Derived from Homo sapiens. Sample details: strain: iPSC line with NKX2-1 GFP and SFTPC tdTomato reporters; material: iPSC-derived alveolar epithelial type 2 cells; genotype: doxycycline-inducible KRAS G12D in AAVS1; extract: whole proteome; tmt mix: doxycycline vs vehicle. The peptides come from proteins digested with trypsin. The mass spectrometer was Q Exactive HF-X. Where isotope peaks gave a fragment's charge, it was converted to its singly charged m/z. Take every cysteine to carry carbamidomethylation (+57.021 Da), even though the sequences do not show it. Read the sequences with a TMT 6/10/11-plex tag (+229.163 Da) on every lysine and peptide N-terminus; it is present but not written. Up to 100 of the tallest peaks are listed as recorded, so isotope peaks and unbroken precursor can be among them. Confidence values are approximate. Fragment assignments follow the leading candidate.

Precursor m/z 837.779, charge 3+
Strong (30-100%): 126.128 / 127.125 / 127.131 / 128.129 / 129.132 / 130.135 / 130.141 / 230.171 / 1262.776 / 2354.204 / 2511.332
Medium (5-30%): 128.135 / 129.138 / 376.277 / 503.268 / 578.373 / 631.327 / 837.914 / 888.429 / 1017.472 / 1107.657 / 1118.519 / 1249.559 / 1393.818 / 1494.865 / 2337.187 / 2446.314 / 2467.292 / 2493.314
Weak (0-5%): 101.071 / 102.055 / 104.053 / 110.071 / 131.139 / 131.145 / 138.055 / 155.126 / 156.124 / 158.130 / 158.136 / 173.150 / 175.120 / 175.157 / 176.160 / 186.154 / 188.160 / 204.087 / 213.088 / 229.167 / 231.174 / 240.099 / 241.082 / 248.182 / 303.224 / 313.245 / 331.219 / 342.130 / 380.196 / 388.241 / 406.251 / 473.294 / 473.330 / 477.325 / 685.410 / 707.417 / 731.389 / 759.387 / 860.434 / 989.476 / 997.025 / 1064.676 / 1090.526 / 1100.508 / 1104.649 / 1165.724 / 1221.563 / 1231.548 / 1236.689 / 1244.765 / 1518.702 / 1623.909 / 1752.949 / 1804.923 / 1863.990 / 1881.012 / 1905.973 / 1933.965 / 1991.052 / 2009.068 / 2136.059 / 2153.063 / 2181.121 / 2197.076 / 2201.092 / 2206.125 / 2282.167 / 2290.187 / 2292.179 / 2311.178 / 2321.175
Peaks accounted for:
376.277  y1 +K
477.325  y2 +T
578.373  y3 +T
707.417  y4 +E
1064.676  y5 +K
1165.724  y6 +T
1262.776  y7 +P
1393.818  y8 +M
1494.865  y9 +T
1623.909  y10 +E
1752.949  y11 +E
1881.012  y12 +Q
2009.068  y13 +Q
2181.121  y15 +GD
331.219  b1 +T
388.241  b2 +G
503.268  b3 +D
631.327  b4 +Q
759.387  b5 +Q
888.429  b6 +E
1017.472  b7 +E
1118.519  b8 +T
1249.559  b9 +M
1804.923  b12 +PTK
1933.965  b13 +E
2136.059  b15 +TT
1244.765  y7-H2O
1863.990  y12-NH3
1991.052  y13-H2O
1100.508  b8-H2O
1231.548  b9-H2O
303.224  a1
731.389  a5
860.434  a6
989.476  a7
1090.526  a8
1221.563  a9
1905.973  a13
2511.332  precursor
685.410  int. PTKE
101.071  Q immonium
102.055  E immonium
104.053  M immonium
230.171  tag ion
126.128  tag reporter
127.125  tag reporter
127.131  tag reporter
128.129  tag reporter
128.135  tag reporter
129.132  tag reporter
129.138  tag reporter
130.135  tag reporter
130.141  tag reporter
131.139  tag reporter
131.145  tag reporter
231.174  tag ion isotope
Proposed peptides:
  TGDQQEETMPTKETTK | very high
Calculated monoisotopic mass: 2510.3143 Da; Bond coverage: 15 of 15; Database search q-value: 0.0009; Protein: Mitotic checkpoint serine/threonine-protein kinase BUB1 beta (BUB1B, O60566); Position in protein: 464-479; Observed mass: 2510.315 Da; Residues whose order the peaks leave open: none